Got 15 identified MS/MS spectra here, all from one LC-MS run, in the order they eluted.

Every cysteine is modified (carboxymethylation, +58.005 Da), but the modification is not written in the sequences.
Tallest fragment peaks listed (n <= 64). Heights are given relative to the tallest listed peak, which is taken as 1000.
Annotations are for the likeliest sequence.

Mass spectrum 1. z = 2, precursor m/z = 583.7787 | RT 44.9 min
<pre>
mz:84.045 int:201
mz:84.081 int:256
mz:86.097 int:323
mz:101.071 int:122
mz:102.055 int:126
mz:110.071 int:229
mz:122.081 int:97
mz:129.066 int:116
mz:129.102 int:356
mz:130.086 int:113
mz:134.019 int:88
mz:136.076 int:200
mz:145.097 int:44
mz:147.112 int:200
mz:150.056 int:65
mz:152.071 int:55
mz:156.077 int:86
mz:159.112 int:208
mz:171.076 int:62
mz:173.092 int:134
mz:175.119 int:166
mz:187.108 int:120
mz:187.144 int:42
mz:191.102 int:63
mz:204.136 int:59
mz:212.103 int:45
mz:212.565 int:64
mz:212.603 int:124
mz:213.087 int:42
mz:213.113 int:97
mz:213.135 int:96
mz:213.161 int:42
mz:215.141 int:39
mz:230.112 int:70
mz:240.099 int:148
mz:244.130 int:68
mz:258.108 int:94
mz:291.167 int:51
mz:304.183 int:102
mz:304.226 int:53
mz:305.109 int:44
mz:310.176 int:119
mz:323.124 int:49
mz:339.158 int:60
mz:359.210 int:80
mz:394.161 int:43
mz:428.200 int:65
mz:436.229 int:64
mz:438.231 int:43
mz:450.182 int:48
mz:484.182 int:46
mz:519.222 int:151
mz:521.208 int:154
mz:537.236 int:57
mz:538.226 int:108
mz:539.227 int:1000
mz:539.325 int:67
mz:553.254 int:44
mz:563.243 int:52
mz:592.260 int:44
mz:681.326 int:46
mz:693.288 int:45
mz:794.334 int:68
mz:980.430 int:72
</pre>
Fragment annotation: y1 = 175.119; y4 = 521.208; y5 = 592.260; y6 = 693.288; y7 = 794.334; y9 = 980.430; b2 = 187.108; a2 = 159.112; imm(Q-NH3) = 84.045; imm(Q) = 101.071
Best candidate: SVSVTTAGQCR [90%] or EQVQQDFSGK with an M+1 precursor [5%]
More than one sequence is compatible with the scan.
Mods: only the fixed ones
Error: +2.7 ppm
Intensity explained: 17%
Bond coverage: 6 of 10

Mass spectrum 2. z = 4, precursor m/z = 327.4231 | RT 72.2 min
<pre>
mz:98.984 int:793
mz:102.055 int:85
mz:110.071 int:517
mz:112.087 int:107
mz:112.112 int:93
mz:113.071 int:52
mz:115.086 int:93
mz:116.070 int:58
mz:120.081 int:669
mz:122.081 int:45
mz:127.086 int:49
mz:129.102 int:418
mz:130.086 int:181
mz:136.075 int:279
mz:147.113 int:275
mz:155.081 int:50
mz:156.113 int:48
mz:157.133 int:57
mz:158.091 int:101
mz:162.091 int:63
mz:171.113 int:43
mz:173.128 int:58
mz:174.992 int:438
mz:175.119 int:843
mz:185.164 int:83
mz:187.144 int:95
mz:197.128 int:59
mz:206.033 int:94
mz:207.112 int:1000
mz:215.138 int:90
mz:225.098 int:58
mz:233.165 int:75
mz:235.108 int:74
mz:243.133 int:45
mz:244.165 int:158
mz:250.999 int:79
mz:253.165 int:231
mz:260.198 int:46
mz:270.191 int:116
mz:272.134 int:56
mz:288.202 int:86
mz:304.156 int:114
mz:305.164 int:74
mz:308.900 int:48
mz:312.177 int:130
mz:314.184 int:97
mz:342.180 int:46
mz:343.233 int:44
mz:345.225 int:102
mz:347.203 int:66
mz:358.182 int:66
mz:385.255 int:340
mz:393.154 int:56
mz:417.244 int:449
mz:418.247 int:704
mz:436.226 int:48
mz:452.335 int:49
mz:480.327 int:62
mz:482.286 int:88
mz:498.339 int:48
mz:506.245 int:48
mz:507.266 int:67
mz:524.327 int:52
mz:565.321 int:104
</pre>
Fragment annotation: y1 = 175.119; y3 = 345.225; y4 = 482.286; b4 = 358.182; y1-NH3 = 158.091; prec^3 = 436.226; imm(H) = 110.071; imm(R-NH3) = 112.087
Best candidate: RGSGKDSHHAVR [90%]
Mods: none
Error: -1.3 ppm
Intensity explained: 17%
Bond coverage: 4 of 11

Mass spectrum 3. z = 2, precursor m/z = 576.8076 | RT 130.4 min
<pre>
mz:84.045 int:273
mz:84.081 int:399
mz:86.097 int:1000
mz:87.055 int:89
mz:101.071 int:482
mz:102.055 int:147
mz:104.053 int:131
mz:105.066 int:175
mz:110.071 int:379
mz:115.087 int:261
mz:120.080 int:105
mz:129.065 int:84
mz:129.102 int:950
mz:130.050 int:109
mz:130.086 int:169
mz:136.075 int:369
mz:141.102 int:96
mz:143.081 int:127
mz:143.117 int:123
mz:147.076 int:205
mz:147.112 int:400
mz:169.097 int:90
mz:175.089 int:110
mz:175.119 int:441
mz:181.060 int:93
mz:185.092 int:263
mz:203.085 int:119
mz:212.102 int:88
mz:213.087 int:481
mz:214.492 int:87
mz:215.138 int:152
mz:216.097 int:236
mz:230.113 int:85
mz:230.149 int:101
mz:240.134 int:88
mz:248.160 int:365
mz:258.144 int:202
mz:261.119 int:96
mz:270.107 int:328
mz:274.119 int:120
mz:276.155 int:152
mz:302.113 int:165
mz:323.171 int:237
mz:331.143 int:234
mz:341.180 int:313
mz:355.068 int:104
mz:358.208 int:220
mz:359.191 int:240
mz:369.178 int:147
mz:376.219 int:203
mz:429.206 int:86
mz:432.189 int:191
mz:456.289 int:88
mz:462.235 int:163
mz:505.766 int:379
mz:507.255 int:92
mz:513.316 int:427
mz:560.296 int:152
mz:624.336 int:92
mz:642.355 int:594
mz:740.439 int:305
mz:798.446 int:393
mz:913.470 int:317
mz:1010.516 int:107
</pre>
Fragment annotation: y1 = 175.119; y4 = 456.289; y5 = 513.316; y6 = 642.355; y8 = 798.446; y9 = 913.470; y10 = 1010.516; y10^2 = 505.766; b2 = 143.081; b3 = 240.134; y6-H2O = 624.336; a2 = 115.087; internal PDG = 270.107; internal PDGV = 369.178; imm(E-H2O) = 84.045; imm(L/I) = 86.097; imm(E) = 102.055
Best candidate: AAPDGVEGPALR [90%]
Mods: none
Error: +6.2 ppm
Intensity explained: 35%
Bond coverage: 7 of 11

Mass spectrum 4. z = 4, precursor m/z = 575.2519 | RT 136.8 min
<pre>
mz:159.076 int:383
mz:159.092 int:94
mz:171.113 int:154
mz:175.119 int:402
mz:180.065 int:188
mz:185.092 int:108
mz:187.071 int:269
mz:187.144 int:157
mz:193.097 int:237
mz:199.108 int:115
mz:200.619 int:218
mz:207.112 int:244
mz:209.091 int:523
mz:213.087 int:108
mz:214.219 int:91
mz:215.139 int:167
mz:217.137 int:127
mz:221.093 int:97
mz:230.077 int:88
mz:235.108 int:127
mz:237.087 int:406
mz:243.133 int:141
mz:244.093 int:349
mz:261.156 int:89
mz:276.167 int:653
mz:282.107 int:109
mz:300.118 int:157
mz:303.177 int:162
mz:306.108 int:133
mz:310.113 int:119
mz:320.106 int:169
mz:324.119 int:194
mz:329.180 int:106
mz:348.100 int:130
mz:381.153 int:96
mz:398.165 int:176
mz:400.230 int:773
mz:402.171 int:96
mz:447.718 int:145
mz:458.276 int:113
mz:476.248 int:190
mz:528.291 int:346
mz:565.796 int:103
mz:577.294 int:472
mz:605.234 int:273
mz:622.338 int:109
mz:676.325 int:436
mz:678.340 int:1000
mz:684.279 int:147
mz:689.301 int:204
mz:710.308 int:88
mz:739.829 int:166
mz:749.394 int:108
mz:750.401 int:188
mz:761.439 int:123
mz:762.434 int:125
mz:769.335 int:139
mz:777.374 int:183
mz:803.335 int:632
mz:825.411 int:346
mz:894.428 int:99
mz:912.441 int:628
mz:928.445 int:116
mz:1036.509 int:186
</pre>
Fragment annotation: y1 = 175.119; y3 = 303.177; y4 = 400.230; y4^2 = 200.619; y6 = 528.291; y7 = 689.301; b3 = 310.113; b4 = 381.153; b7 = 710.308; b15^2 = 739.829
Best candidate: GDHASLENEKPGAGDMCGAPAGR [90%]
Mods: only the fixed ones
Error: -0.7 ppm
Intensity explained: 18%
Bond coverage: 9 of 22

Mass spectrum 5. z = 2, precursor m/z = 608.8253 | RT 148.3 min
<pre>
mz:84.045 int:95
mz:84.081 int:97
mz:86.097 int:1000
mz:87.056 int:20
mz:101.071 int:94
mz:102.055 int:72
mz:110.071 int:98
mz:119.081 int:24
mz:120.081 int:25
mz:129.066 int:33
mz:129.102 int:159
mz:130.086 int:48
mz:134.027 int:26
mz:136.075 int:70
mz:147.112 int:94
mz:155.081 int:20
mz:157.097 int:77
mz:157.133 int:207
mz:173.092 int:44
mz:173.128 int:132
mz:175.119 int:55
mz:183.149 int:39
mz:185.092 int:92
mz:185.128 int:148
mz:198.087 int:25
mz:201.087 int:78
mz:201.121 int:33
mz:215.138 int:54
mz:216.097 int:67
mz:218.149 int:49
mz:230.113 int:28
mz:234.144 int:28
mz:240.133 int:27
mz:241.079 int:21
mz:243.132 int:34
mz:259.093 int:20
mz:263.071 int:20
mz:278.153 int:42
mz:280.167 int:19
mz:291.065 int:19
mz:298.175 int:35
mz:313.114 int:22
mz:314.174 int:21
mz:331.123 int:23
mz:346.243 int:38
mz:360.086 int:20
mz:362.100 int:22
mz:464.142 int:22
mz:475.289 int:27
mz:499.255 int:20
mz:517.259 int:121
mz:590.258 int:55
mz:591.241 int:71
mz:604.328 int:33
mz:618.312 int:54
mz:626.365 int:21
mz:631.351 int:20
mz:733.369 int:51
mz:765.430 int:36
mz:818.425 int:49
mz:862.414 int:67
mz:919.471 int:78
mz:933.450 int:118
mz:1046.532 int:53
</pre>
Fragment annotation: y1 = 147.112; y2 = 234.144; y5 = 517.259; y6 = 618.312; y8 = 818.425; y9 = 919.471; b2 = 185.092; b3 = 298.175; y1-H2O = 129.102; y1-NH3 = 130.086; y5-H2O = 499.255; b3-H2O = 280.167; a2 = 157.097; imm(E-H2O) = 84.045; imm(K-NH3) = 84.081; imm(L/I) = 86.097; imm(E) = 102.055
Best candidate: SPITSLTPGESK [99%]
Mods: none
Error: +1.1 ppm
Intensity explained: 49%
Bond coverage: 7 of 11

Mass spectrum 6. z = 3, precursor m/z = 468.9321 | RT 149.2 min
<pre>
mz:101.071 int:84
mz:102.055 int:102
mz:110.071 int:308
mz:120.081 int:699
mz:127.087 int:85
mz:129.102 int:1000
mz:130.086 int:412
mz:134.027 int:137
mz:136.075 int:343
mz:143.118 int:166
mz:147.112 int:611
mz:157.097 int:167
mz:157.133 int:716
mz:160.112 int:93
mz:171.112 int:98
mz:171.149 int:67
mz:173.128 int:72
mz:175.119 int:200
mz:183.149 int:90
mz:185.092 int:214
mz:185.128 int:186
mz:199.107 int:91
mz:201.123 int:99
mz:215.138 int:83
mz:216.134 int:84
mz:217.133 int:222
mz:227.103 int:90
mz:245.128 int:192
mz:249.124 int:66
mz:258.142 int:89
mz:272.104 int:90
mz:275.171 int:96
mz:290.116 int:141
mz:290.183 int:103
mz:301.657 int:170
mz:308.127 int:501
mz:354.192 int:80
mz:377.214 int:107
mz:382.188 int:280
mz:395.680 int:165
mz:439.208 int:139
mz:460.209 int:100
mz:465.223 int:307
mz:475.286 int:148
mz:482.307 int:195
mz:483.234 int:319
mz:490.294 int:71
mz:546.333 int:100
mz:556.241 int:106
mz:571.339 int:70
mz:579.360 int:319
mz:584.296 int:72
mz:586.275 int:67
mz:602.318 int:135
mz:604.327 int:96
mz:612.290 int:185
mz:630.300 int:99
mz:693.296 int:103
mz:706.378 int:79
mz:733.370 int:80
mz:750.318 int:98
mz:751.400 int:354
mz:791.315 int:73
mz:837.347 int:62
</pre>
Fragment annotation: y1 = 175.119; y4 = 482.307; y5 = 579.360; y5^2 = 290.183; y10^2 = 546.333; b2 = 185.092; a2 = 157.097; imm(E) = 102.055
Best candidate: SPEPLSSKPPLPR [90%]
Mods: none
Error: -2.0 ppm
Intensity explained: 12%
Bond coverage: 5 of 12

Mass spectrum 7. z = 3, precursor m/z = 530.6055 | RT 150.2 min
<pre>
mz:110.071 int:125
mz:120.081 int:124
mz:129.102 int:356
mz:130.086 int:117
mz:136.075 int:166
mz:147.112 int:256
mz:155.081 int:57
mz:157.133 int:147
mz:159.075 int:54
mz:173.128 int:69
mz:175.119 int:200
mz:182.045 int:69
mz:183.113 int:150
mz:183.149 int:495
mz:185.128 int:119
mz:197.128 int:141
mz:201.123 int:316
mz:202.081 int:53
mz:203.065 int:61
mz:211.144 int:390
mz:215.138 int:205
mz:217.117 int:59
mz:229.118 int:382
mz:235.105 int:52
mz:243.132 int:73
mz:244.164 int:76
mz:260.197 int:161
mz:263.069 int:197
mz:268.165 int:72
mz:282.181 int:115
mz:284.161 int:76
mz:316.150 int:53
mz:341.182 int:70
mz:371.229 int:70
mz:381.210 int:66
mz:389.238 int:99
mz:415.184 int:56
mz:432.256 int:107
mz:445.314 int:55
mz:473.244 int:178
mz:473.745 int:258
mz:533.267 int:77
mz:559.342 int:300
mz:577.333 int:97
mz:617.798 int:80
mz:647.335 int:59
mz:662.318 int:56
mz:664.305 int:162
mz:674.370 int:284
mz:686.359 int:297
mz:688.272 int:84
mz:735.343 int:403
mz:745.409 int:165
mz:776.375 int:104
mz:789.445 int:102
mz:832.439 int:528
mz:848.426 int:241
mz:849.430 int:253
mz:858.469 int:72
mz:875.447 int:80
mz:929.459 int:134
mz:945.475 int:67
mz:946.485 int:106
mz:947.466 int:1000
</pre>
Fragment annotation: y1 = 147.112; y4 = 445.314; y8 = 789.445; y12^2 = 617.798; b2 = 243.132; y1-H2O = 129.102; y1-NH3 = 130.086; a2 = 215.138
Best candidate: ELLSNDESDAAGLKK [90%]
Mods: none
Error: +0.2 ppm
Intensity explained: 12%
Bond coverage: 5 of 14
Apparently also in the isolation window: LPLAMQTER/2 at m/z 529.79, with y1 = 175.119; b2 = 211.144; y4 = 533.267; y5 = 664.305; y6 = 735.343; y7 = 848.426; y8 = 945.475

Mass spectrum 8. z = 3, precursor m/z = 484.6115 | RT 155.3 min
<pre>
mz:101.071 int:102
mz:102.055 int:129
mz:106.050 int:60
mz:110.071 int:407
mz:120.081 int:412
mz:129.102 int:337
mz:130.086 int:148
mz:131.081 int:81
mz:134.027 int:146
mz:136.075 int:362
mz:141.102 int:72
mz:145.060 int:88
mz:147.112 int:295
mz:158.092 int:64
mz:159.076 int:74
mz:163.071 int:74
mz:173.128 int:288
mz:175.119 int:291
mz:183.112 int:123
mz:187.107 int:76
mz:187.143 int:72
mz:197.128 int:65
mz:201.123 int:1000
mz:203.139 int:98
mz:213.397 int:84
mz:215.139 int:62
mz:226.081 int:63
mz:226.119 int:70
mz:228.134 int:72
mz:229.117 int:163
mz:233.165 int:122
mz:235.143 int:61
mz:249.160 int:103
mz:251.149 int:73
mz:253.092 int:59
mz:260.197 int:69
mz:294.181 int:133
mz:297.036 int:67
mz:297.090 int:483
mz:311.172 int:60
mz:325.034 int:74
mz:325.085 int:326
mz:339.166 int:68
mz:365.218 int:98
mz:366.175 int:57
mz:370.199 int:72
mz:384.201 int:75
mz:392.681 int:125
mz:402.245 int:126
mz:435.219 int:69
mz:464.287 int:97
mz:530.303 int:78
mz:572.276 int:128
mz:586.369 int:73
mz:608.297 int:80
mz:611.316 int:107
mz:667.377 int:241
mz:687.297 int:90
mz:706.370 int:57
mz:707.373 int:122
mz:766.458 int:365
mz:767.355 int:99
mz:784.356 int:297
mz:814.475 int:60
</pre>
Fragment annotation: y1 = 175.119; y5 = 586.369; y7 = 814.475; y8^2 = 464.287; b2 = 251.149; b6^2 = 384.201; y1-NH3 = 158.092; b3-H2O = 370.199; imm(Q) = 101.071; imm(E) = 102.055; imm(H) = 110.071
Best candidate: HLHHLEVLQLGR [90%]
Mods: none
Error: -2.1 ppm
Intensity explained: 15%
Bond coverage: 6 of 11

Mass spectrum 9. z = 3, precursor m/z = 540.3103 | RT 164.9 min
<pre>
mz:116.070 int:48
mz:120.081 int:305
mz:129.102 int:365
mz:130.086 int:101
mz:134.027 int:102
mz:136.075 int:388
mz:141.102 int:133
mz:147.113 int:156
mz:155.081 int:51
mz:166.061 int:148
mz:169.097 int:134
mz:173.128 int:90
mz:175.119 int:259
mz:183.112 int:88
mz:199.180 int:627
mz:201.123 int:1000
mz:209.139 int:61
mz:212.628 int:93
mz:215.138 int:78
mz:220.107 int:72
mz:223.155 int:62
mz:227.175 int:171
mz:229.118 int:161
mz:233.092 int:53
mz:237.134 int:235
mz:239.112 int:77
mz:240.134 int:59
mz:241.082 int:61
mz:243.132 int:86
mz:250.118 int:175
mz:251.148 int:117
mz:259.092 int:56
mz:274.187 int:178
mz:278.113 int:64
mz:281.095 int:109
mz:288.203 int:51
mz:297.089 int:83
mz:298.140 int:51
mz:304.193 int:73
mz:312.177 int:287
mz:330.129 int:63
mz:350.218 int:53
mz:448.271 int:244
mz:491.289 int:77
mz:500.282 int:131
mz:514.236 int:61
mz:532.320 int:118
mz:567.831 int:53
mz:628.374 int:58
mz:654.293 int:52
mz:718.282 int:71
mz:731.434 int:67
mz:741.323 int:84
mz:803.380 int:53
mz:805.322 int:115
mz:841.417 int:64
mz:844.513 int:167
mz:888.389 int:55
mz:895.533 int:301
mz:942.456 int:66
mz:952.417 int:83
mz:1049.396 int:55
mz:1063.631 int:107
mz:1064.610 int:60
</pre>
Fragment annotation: y1 = 175.119; y2 = 274.187; y4 = 500.282; y5 = 628.374; y8 = 895.533; y8^2 = 448.271; y10 = 1063.631; y10^2 = 532.320; y11^2 = 567.831; b2 = 227.175; a2 = 199.180; internal APA = 240.134; internal EAP = 298.140; internal EEA = 330.129
Best candidate: IIEEAPAPGIKPEVR [99%]
Mods: none
Error: +0.0 ppm
Intensity explained: 28%
Bond coverage: 8 of 14

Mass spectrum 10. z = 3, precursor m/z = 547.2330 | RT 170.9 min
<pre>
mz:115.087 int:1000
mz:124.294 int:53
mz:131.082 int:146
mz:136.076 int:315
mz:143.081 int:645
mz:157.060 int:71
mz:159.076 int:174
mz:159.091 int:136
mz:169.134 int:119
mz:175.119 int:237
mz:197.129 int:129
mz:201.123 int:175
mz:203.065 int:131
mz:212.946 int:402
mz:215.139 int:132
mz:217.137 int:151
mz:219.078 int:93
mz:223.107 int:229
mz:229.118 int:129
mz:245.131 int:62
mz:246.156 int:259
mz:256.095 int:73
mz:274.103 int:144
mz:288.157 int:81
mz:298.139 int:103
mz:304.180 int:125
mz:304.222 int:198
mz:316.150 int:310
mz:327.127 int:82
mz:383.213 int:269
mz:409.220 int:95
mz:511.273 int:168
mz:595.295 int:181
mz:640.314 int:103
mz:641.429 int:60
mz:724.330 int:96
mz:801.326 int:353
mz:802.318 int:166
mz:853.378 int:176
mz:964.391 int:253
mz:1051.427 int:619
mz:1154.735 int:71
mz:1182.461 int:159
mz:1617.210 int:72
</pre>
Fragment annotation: y1 = 175.119; y2 = 246.156; y3 = 383.213; y4 = 511.273; y5 = 640.314; y6 = 801.326; y7 = 964.391; y8 = 1051.427; y9 = 1182.461; b2 = 143.081; b4-H2O = 327.127; a2 = 115.087; internal AS-CO = 131.082; internal AS = 159.076; internal DL-CO = 201.123; internal SD = 203.065; internal LM-CO = 217.137; internal MS = 219.078; internal DL = 229.118; internal LM = 245.131; internal ASD = 274.103; internal SDL-H2O = 298.139; internal SDL = 316.150; imm(Y) = 136.076
Best candidate: AASDLMSYCEQHAR [99%]
Mods: only the fixed ones
Error: +0.3 ppm
Intensity explained: 70%
Bond coverage: 10 of 13

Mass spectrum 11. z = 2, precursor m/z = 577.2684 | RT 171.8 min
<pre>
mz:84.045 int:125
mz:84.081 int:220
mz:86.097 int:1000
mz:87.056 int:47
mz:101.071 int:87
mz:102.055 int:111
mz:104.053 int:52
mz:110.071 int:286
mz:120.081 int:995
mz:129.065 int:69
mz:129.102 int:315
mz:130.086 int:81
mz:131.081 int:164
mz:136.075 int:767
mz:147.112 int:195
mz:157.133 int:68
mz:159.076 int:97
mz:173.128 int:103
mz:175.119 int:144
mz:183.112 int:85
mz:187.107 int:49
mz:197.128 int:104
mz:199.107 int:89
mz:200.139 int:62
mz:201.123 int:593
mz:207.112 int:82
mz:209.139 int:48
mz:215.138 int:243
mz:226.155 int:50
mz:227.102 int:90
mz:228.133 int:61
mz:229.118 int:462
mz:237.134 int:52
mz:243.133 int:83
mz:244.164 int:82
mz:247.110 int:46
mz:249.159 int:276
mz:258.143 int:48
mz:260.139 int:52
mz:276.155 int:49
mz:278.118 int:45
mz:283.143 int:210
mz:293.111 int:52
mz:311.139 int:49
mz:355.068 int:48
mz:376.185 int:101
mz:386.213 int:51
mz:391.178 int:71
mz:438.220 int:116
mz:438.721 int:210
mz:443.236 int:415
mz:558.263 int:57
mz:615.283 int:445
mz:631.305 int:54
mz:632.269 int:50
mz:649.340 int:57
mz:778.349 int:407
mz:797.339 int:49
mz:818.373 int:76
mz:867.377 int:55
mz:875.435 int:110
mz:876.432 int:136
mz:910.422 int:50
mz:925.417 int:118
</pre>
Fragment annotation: y1 = 175.119; y4 = 386.213; y5 = 443.236; y6 = 558.263; y7 = 615.283; y8 = 778.349; y9 = 925.417; b2 = 229.118; b3 = 376.185; a2 = 201.123; internal FY-CO = 283.143; internal FY = 311.139; imm(L/I) = 86.097; imm(F) = 120.081; imm(Y) = 136.075
Best candidate: DLFYGDGPGGR [99%]
Mods: none
Error: +2.0 ppm
Intensity explained: 55%
Bond coverage: 7 of 10

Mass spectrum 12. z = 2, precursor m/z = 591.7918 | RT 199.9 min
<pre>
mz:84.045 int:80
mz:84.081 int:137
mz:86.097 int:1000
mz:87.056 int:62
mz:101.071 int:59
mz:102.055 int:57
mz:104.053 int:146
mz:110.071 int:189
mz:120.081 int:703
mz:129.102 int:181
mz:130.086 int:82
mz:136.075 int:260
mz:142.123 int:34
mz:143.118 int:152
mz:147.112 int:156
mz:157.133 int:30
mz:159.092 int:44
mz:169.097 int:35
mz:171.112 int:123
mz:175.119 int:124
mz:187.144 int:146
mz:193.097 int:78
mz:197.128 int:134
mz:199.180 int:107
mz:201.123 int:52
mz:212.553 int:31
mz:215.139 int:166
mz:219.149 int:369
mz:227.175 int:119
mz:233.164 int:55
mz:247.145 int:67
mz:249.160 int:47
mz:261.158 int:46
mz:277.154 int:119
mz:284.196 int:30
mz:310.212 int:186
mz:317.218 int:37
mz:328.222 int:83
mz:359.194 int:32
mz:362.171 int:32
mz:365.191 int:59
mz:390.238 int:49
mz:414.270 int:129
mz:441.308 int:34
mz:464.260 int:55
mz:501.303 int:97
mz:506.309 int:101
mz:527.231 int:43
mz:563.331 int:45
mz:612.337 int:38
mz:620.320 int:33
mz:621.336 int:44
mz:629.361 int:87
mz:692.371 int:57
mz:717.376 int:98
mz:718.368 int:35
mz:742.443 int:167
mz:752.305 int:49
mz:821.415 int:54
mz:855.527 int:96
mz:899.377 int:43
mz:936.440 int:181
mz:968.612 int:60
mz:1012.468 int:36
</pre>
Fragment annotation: y1 = 147.112; y6 = 752.305; y7 = 899.377; y8 = 1012.468; b2 = 171.112; b3 = 284.196; y1-H2O = 129.102; y1-NH3 = 130.086; a2 = 143.118; imm(E-H2O) = 84.045; imm(K-NH3) = 84.081; imm(L/I) = 86.097; imm(E) = 102.055; imm(F) = 120.081
Best candidate: AVLFCLSEDK [90%]
Mods: only the fixed ones
Error: +4.4 ppm
Intensity explained: 39%
Bond coverage: 4 of 9
Apparently also in the isolation window: ITLLLQSPAVK/2 at m/z 591.88, with b2 = 215.139; y3 = 317.218; b3 = 328.222; y4 = 414.270; b4 = 441.308; y5 = 501.303; y6 = 629.361; y7 = 742.443; y8 = 855.527; y9 = 968.612

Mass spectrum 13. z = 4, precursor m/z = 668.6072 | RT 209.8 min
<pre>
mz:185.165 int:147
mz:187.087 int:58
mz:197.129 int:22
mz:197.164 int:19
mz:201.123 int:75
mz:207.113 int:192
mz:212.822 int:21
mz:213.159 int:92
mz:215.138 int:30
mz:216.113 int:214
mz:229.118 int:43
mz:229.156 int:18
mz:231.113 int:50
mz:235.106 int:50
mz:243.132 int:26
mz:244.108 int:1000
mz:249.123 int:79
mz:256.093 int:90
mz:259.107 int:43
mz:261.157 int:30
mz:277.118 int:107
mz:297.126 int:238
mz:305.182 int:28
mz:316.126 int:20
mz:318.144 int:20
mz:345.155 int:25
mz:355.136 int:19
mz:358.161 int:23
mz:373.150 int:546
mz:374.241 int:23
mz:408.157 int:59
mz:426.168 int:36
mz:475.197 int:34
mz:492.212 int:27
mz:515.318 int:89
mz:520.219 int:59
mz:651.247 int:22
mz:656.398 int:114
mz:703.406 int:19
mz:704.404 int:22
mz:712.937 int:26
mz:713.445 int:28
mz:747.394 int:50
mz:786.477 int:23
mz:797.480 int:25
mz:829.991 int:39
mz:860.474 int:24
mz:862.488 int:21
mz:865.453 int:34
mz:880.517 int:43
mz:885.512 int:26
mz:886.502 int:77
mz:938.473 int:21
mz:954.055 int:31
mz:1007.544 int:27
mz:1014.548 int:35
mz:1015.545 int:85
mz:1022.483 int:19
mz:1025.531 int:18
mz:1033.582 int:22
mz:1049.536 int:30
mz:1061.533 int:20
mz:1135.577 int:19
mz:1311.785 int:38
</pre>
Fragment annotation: y3 = 305.182; y5 = 515.318; y12 = 1311.785; y12^2 = 656.398; y13^2 = 712.937; y14^2 = 786.477; y15^2 = 829.991; y16^2 = 880.517; y17^2 = 954.055; b2 = 235.106; b7 = 520.219; y4-NH3^2 = 201.123; a2 = 207.113
Best candidate: AYGGGGGSSAFTSFLPPRPLVHPLTGK [90%]
Mods: none
Error: +2.9 ppm
Intensity explained: 18%
Bond coverage: 10 of 26

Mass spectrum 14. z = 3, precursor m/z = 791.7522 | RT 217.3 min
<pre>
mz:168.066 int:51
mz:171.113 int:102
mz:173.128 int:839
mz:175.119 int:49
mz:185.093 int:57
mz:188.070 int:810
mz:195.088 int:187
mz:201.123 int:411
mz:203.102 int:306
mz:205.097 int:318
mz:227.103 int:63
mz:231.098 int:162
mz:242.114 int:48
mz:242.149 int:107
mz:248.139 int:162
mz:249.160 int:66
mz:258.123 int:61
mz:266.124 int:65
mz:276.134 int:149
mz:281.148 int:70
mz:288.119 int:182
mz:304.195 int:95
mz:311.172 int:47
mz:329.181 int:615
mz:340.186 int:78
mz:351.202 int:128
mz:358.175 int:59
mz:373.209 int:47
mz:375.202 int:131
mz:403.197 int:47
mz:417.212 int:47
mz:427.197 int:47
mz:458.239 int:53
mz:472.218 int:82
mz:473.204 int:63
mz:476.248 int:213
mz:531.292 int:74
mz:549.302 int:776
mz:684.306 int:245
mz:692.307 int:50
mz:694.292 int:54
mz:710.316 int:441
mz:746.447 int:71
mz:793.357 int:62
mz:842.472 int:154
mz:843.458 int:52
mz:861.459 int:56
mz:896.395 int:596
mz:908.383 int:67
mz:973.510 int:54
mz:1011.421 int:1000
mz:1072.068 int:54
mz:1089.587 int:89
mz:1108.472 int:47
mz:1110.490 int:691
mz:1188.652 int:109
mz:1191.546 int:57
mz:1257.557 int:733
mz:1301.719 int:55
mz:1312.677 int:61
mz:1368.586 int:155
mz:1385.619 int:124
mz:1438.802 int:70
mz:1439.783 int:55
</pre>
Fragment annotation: y7 = 746.447; y8 = 861.459; y10 = 1089.587; y11 = 1188.652; y12 = 1301.719; y13 = 1438.802; y20^2 = 1072.068; b2 = 231.098; b3 = 288.119; y8-H2O = 843.458; a2 = 203.102
Best candidate: TEGLGNYSIHLVEVDTQGLSLK [90%]
Mods: none
Error: +5.2 ppm
Intensity explained: 10%
Bond coverage: 8 of 21

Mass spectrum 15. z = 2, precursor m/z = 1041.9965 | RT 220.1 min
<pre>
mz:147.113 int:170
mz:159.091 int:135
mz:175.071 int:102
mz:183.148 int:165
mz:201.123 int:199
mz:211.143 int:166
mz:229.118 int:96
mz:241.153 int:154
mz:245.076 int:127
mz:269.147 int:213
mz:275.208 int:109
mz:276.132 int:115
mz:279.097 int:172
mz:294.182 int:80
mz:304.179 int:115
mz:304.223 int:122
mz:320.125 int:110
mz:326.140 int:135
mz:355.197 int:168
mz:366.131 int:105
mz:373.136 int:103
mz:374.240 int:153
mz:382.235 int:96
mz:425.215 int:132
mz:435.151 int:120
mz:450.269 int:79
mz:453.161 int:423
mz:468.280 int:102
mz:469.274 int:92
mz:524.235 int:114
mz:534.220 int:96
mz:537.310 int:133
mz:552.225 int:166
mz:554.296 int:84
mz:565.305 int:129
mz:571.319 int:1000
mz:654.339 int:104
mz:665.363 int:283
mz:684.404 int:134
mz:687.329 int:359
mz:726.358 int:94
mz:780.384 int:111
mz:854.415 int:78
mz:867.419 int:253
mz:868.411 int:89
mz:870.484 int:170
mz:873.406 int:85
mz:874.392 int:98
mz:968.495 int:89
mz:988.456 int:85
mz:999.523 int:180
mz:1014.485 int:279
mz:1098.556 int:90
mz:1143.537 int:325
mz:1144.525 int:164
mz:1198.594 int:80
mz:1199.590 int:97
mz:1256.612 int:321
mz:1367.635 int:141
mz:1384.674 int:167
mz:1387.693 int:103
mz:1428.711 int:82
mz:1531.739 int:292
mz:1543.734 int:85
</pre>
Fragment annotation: y1 = 147.113; y3 = 374.240; y6 = 665.363; y7 = 780.384; y8 = 867.419; y9 = 1014.485; y10 = 1143.537; y11 = 1256.612; y12 = 1384.674; y13 = 1531.739; b2 = 175.071; b4 = 453.161; b5 = 552.225; y12-NH3 = 1367.635; b3-H2O = 320.125; b4-H2O = 435.151; b5-H2O = 534.220; a5 = 524.235; internal SYD = 366.131
Best candidate: SSYDVFQLEFSDGAYNIK [90%]
Mods: none
Error: +9.7 ppm
Intensity explained: 37%
Bond coverage: 12 of 17

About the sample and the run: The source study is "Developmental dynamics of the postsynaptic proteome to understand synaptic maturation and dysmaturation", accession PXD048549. The study's record names Callithrix jacchus and Mus musculus. Postsynaptic density purified by differential and sucrose gradient centrifugation; reduction, carboxymethylation, desalting, trypsin digestion; nano-LC C18 250 min gradient on Q Exactive HF-X, positive mode, top-10 data-dependent acquisition, label-free quantification. Proteins were subjected to digestion with trypsin. Instrument = Q Exactive HF-X; fragmentation = HCD.